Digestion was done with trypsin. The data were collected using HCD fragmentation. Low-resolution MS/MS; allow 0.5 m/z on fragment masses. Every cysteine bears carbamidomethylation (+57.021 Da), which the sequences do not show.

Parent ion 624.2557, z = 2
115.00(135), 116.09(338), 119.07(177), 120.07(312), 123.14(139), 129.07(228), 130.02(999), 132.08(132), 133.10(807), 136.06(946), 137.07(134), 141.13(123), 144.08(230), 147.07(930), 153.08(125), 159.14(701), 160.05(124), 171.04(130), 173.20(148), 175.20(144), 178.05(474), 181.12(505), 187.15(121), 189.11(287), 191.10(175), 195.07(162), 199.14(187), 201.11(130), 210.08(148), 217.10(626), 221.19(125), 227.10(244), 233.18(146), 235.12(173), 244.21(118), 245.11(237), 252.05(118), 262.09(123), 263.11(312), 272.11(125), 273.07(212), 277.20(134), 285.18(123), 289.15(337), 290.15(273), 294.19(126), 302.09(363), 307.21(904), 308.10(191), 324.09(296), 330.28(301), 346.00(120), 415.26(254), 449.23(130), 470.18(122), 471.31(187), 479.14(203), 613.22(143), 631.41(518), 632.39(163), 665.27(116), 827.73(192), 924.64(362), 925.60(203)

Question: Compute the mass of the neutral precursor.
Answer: It is 1246.497 Da, since (m/z − 1.00728) × 2 gives that value.

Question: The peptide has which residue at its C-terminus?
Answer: Residue: glutamine (Q).

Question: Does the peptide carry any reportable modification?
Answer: No modifications to list.

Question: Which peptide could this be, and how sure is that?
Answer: TDIWDFYCQ (99%)

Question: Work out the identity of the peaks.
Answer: Imm-F at 120.07, y1-H2O at 129.07, Imm-Y at 136.06, y1 at 147.07, Imm-W at 159.14, a2 at 189.11, b2-H2O at 199.14, b2 at 217.10, y2-H2O at 289.15, a3 at 302.09, y2 at 307.21, b3 at 330.28, y3 at 470.18, b5 at 631.41, b5 isotope at 632.39

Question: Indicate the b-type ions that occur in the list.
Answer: b2, b3 and b5.

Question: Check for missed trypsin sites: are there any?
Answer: Count: 0.

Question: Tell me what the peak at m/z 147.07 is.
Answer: The identity of the m/z 147.07 peak is y1: the last residue (Q), charge 1+.